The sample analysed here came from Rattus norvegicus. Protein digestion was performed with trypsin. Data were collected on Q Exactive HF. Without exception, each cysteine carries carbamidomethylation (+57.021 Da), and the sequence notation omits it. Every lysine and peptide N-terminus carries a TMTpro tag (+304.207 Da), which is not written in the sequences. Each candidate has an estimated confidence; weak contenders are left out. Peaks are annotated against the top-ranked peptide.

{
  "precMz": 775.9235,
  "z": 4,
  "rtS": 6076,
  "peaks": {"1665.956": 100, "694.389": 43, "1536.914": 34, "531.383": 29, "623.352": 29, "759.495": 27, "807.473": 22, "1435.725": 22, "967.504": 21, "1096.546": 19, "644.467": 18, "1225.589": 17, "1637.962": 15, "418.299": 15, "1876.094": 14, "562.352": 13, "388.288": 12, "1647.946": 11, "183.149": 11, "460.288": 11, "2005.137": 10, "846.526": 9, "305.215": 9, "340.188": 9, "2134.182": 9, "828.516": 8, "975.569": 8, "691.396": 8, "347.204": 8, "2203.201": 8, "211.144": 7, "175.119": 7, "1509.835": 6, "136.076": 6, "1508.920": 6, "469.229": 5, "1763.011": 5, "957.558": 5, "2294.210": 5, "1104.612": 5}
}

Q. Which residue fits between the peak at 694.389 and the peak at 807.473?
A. The match is leucine or isoleucine (L/I): gap 113.084, residue mass 113.084.

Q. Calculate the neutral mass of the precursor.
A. Taking the proton mass 1.00728 off the m/z and then multiplying by 4 gives 3099.665 Da.

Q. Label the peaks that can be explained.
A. 136.076 [imm Y], 175.119 [y1], 183.149 [int. PL-CO], 211.144 [int. PL], 305.215 [tag ion], 340.188 [int. EPL], 347.204 [y3], 418.299 [b1], 460.288 [y4], 469.229 [int. EPLE], 531.383 [b2], 562.352 [int. EK], 623.352 [y5], 644.467 [b3], 691.396 [int. EEK], 694.389 [y6], 759.495 [b4], 807.473 [y7], 828.516 [b5-H2O], 846.526 [b5], 957.558 [b6-H2O], 967.504 [y8], 975.569 [b6], 1096.546 [y9], 1104.612 [b7], 1225.589 [y10], 1435.725 [y12], 1508.920 [a8], 1536.914 [b8], 1637.962 [a9], 1647.946 [b9-H2O], 1665.956 [b9], 1763.011 [b10], 1876.094 [b11], 2005.137 [b12], 2134.182 [b13], 2294.210 [b14]

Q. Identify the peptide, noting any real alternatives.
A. LILDSEEKEPLEECLAYLTAR, probability 99%

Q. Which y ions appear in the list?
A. y1, y3, y4, y5, y6, y7, y8, y9, y10 and y12.